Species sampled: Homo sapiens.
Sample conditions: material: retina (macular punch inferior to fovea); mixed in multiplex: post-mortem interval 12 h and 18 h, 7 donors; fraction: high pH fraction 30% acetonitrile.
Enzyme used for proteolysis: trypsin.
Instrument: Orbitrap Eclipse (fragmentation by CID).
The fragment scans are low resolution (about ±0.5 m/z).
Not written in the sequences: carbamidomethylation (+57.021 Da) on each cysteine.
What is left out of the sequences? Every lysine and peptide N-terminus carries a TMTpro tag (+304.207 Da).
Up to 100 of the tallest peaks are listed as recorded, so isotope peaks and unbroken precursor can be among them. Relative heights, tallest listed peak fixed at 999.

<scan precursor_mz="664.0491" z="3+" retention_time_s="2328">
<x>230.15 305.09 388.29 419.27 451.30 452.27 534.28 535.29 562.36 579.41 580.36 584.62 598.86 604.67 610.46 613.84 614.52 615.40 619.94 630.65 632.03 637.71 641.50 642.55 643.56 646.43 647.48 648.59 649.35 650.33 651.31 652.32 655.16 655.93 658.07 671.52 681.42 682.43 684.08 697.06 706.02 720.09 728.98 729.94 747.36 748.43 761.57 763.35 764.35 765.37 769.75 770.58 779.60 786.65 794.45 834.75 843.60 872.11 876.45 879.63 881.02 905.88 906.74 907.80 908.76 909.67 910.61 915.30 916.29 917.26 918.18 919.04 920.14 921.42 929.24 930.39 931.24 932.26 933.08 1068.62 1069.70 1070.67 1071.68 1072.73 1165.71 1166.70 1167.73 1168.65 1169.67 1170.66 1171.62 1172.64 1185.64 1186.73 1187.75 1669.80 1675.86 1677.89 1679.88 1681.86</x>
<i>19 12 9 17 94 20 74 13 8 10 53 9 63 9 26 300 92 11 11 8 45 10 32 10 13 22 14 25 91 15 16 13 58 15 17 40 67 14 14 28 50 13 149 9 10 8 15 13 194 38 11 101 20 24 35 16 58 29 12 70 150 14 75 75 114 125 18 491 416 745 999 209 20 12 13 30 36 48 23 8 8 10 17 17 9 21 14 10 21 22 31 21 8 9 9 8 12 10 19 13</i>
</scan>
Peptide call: NDDDKLTEK
Assignment confidence: 0.99
Other contenders: -
Modified residues: only the fixed ones
Calculated mass: 1989.1200 Da
Backbone bonds with an ion: 8 of 8
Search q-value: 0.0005
Source protein: Recoverin (RCVRN, P35243)
Measured neutral mass: 1989.125 Da
Stretches of unproven order: none
Identified fragments:
ion	m/z
y1	451.30
y1 iso1	452.27
b2	534.28
b2 iso1	535.29
y2	580.36
b5++	598.86
y5++	613.84
b6-H2O++	646.43
b3	649.35
b3 iso1	650.33
y6++	671.52
y3	681.42
y3 iso1	682.43
b7-H2O++	697.06
b7++	706.02
y7++	728.98
b4	764.35
b4 iso1	765.37
b8++	770.58
y8++	786.65
y4	794.45